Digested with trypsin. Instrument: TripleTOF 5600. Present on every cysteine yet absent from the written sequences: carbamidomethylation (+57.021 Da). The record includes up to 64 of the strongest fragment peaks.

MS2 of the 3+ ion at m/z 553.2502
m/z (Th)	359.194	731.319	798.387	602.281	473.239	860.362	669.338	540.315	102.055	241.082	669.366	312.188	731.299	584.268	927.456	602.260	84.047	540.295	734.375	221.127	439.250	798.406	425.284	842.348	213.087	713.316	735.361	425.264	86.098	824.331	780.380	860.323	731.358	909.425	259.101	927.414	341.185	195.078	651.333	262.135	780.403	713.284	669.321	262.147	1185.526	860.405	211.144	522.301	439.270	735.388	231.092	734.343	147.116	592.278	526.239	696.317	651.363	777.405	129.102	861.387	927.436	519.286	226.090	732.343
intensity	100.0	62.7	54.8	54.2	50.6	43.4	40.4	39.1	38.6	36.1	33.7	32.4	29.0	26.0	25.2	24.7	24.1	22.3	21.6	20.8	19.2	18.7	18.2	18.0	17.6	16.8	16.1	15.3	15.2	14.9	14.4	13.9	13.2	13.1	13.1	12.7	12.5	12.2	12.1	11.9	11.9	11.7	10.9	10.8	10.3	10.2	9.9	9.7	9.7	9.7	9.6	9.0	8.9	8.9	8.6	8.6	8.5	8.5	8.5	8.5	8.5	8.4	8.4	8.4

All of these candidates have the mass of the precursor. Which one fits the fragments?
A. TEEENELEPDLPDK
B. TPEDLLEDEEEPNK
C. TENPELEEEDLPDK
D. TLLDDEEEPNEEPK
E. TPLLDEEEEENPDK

Candidate E. Matching b and y ions: 2 for A, 3 for B, 2 for C, 0 for D and 13 for E.

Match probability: 0.98
Interpreted peaks:
- y2, 262.135
- y3, 359.194
- y4, 473.239
- y5, 602.281
- y6, 731.319
- y7, 860.362
- b3, 312.188
- b4, 425.284
- b5, 540.295
- b6, 669.338
- b7, 798.387
- b8, 927.436
- b10, 1185.526
- y1-H2O, 129.102
- y3-H2O, 341.185
- y5-H2O, 584.268
- y6-H2O, 713.316
- y7-H2O, 842.348
- b5-H2O, 522.301
- b6-H2O, 651.333
- b7-H2O, 780.380
- b8-H2O, 909.425
- int PL, 211.144
- int PD, 213.087
- imm. L/I, 86.098
- imm. E, 102.055